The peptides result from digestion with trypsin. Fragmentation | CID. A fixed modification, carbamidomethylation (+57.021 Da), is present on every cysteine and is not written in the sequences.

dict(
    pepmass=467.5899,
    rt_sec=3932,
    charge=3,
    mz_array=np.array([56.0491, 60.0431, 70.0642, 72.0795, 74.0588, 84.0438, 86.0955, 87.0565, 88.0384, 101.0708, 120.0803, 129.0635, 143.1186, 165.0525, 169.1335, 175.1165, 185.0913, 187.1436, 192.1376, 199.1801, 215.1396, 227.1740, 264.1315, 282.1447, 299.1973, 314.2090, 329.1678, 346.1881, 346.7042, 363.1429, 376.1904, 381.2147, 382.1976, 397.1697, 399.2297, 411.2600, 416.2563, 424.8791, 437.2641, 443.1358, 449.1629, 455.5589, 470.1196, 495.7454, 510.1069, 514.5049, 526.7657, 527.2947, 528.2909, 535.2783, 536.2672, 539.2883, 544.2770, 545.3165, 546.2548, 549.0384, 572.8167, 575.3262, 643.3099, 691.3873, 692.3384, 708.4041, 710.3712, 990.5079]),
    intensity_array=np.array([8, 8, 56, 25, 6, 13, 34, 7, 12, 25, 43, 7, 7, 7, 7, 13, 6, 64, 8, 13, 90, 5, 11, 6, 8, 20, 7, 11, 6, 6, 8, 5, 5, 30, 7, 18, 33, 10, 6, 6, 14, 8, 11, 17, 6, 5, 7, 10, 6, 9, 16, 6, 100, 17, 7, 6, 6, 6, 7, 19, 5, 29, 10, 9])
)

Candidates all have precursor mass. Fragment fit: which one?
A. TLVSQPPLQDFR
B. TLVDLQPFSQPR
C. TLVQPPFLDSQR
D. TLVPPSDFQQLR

(D)

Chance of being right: 0.99
Peak labels: 544.28 (y9(2+)), 215.14 (b2), 187.14 (a2), 70.06 (immonium P), 120.08 (immonium F), 86.10 (immonium L/I), 416.26 (y3), 397.17 (int PPSD), 101.07 (immonium Q), 72.08 (immonium V), 314.21 (b3), 691.39 (y5), 411.26 (b4), 495.75 (y8(2+)), 175.12 (y1), 84.04 (immonium Q-NH3), 88.04 (immonium D), 264.13 (int PPS-H2O), 710.37 (b7), 527.29 (y4-NH3), 990.51 (y8), 535.28 (y9-H2O(2+)), 60.04 (immonium S), 399.23 (y3-NH3), 74.06 (a1), 185.09 (int PS), 282.14 (int PPS), 381.21 (int VPPS)